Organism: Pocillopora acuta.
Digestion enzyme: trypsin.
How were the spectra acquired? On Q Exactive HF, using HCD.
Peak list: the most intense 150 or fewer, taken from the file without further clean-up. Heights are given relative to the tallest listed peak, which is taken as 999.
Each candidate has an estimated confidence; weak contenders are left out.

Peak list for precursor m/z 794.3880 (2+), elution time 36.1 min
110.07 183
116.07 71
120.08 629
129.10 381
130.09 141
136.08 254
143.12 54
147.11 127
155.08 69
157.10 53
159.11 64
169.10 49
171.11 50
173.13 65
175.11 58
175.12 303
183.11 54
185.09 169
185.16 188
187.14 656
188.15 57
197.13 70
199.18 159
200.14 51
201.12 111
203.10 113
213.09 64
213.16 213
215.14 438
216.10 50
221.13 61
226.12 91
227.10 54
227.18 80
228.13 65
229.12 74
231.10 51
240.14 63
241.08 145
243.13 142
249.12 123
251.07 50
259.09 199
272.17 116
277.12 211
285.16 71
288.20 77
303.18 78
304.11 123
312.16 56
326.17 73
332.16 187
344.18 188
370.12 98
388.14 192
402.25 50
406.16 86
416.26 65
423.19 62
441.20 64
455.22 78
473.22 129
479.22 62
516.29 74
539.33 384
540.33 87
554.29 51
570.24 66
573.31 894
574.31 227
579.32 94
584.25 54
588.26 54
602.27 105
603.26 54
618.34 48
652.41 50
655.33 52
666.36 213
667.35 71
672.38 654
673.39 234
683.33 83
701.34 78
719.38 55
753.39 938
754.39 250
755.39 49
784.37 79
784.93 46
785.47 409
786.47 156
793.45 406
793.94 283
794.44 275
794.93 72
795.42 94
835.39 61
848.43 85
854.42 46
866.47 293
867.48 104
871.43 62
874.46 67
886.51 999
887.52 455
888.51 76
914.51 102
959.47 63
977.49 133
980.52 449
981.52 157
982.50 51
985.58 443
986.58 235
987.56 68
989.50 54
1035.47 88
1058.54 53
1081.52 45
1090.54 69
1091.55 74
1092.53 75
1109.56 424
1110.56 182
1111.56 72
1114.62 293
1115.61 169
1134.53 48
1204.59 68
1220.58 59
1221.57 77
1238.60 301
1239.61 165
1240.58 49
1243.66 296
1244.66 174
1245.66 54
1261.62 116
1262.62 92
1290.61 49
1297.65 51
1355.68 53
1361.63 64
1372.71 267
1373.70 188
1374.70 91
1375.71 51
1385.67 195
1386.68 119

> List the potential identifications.
TTFEENISSYLQR
Est. probability: 99%

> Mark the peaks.
120.08 [imm. F]; 136.08 [imm. Y]; 175.11 [a2+]; 175.12 [y1+]; 185.09 [b2-H2O+]; 203.10 [b2+]; 303.18 [y2+]; 332.16 [b3-H2O+]; 406.16 [int FEE]; 416.26 [y3+]; 479.22 [b4+]; 579.32 [y4+]; 666.36 [y5+]; 667.35 [y5+ M+1]; 753.39 [y6+]; 754.39 [y6+ M+1]; 755.39 [y6+ M+2]; 835.39 [b7+]; 866.47 [y7+]; 867.48 [y7+ M+1]; 980.52 [y8+]; 981.52 [y8+ M+1]; 1091.55 [y9-H2O+]; 1092.53 [y9-NH3+]; 1109.56 [y9+]; 1110.56 [y9+ M+1]; 1111.56 [y9+ M+2]; 1220.58 [y10-H2O+]; 1221.57 [y10-NH3+]; 1238.60 [y10+]; 1239.61 [y10+ M+1]; 1385.67 [y11+]; 1386.68 [y11+ M+1]
Probably co-isolated: TLEEEVTLVGNNLR/2 at m/z 793.92, with 215.14 [b2+]; 288.20 [y2+]; 344.18 [b3+]; 402.25 [y3+]; 473.22 [b4+]; 516.29 [y4+]; 573.31 [y5+]; 602.27 [b5+]; 672.38 [y6+]; 701.34 [b6+]; 785.47 [y7+]; 886.51 [y8+]; 985.58 [y9+]; 1114.62 [y10+]; 1243.66 [y11+]; 1372.71 [y12+]